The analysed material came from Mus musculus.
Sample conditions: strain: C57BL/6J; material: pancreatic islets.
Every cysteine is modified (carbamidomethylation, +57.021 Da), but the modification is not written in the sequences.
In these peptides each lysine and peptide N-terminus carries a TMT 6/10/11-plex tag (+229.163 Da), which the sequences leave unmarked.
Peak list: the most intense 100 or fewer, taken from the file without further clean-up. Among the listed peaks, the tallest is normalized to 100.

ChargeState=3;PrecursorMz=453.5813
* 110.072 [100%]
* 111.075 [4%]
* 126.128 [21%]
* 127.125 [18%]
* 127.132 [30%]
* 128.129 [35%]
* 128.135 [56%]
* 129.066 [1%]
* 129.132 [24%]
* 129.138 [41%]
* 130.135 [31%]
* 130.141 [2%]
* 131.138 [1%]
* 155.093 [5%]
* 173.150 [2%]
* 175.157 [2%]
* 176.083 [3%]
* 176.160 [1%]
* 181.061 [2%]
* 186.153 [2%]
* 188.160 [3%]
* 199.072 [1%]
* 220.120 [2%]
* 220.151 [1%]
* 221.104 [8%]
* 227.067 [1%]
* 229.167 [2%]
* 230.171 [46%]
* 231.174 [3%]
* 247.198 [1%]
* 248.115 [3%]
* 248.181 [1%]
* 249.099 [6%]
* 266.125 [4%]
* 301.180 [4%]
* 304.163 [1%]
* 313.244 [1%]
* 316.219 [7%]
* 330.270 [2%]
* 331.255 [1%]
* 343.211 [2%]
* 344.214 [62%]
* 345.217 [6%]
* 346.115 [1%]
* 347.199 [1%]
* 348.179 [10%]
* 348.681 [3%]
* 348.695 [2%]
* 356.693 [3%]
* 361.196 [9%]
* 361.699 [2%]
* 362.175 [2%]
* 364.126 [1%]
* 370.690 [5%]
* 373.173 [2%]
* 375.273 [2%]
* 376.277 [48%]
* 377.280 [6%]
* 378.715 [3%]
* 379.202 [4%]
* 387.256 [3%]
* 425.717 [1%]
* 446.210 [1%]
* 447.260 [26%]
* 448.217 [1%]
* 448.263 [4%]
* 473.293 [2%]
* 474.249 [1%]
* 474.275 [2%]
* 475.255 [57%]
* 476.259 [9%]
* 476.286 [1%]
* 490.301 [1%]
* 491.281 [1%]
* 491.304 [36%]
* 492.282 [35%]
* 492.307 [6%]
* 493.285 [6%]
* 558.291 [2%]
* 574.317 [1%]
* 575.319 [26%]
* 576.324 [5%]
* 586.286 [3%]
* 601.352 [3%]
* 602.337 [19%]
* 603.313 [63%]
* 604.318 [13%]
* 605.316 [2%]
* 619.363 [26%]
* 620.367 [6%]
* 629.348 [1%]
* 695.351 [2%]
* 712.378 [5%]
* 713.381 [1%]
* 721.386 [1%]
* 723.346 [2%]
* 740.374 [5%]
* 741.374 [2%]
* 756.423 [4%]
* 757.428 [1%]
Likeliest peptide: NMQHQN[Deamidated]K, probability 99%
Modifications: deamidation on N6
Monoisotopic mass: 1357.7178 Da
Precursor mass error: +3.1 ppm
Backbone bonds with an ion: 6 of 6
Order taken from the database: none
Explained peaks: y1 at 376.28; y2 at 491.30; y3 at 619.36; y4 at 756.42; y4²⁺ at 378.72; b1 at 344.21; b2 at 475.26; b3 at 603.31; b4 at 740.37; b4²⁺ at 370.69; y2-H2O at 473.29; y2-NH3 at 474.28; y3-H2O at 601.35; y3-NH3 at 602.34; b3-NH3 at 586.29; b4-NH3 at 723.35; b4-NH3²⁺ at 362.18; b5-H2O²⁺ at 425.72; a1 at 316.22; a2 at 447.26; a3 at 575.32; a4 at 712.38; int(QH) at 266.13; immonium H at 110.07; intact tag at 230.17; tag reporter at 126.13; tag reporter at 127.13; tag reporter at 127.13; tag reporter at 128.13; tag reporter at 128.14; tag reporter at 129.13; tag reporter at 129.14; tag reporter at 130.14; tag reporter at 130.14; tag reporter at 131.14; immonium H 13C at 111.08; intact tag 13C at 231.17; b1 13C at 345.22; y1 13C at 377.28; a2 13C at 448.26; b2 13C at 476.26; y2 13C at 492.31; a3 13C at 576.32; b3 13C at 604.32; b3 13C2 at 605.32; y3 13C at 620.37; a4 13C at 713.38; b4 13C at 741.37; y4 13C at 757.43